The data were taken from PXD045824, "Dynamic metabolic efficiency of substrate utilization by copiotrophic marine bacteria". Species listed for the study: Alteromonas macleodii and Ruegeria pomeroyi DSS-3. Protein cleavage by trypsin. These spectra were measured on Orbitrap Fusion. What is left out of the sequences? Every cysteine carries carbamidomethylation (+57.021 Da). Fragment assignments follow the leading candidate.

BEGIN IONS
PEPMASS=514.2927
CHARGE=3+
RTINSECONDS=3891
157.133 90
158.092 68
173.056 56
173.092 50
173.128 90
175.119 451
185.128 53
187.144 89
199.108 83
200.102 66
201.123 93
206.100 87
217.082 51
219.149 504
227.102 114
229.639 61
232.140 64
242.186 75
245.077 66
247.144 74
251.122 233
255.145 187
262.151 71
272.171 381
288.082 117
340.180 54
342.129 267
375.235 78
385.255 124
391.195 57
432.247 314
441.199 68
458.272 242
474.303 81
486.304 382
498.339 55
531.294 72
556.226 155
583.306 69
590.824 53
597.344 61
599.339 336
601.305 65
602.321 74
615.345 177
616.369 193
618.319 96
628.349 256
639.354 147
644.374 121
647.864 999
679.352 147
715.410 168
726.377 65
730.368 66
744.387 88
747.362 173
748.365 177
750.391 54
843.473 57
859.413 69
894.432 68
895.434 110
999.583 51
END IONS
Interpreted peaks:
y1: 175.119
y5: 616.369
y10++: 599.339
y11++: 647.864
y11+++: 432.247
b2: 247.144
b5: 597.344
y1-NH3: 158.092
y10-NH3++: 590.824
y11-NH3++: 639.354
a2: 219.149
int PPRVND: 679.352
Best hit: FVPPRVNDALKER
Probability: 90%
Calculated monoisotopic mass: 1539.8522 Da
Precursor mass error: +2.7 ppm
Cleavages seen: 5 of 12
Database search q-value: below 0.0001
Organism: Ruegeria pomeroyi
Measured neutral mass: 1539.856 Da
Likely also present: LKPEDVDEETLPR (3+, m/z 514.27): b2 242.186, y2 272.171, y3 385.255, y4 486.304, b5 583.306, y5 615.345, y6 744.387, y7 859.413